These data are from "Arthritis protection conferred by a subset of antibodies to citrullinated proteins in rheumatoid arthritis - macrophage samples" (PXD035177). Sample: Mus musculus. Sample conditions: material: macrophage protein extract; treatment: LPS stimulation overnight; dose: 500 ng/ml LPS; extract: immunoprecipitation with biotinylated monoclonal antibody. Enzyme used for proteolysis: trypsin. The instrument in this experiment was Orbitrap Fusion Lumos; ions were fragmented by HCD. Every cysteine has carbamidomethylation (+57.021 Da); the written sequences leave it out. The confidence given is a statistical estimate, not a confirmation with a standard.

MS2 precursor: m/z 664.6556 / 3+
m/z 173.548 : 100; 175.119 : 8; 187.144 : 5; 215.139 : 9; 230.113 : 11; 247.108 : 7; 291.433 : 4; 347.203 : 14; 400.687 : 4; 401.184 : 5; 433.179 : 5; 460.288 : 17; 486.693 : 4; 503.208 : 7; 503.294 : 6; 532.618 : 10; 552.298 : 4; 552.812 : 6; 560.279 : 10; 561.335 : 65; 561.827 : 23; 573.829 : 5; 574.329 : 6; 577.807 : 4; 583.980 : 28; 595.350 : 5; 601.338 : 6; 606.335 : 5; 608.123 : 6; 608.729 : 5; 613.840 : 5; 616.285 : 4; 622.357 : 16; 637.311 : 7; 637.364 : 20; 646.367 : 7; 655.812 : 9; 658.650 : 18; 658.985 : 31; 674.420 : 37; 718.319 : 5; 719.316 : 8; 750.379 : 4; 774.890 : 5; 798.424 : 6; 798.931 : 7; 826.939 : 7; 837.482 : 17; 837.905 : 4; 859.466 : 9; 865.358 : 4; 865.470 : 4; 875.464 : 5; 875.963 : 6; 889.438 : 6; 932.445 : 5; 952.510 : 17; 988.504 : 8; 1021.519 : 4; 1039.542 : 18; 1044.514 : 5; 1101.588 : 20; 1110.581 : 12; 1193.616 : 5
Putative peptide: QSNNKYM[+15.9949]ASS[+27.9949]YLTLTAR (high, 85%); or none of these (very low, 15%)
Modifications: oxidation on M7 and formylation on S10
Formula: C84H134N24O30S
Precursor error: +1.6 ppm
Explained intensity: 38%
Backbone bonds with an ion: 11 of 16
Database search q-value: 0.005
Order not shown by the fragments: S2-N4, K5-M7, T15-A16
Labelled peaks: y5 561.335; y6 674.420; prec-NH3 3+ 658.985; prec-H2O 3+ 658.650; y9 1039.542; y4 460.288; y7 837.482; y8 952.510; y3 347.203; y10 1110.581; y1 175.119; b7-NH3 2+ 433.179; y16 2+ 932.445; b6-NH3 718.319; y13 2+ 774.890; y11-CH4SO 1193.616; b7-NH3 865.358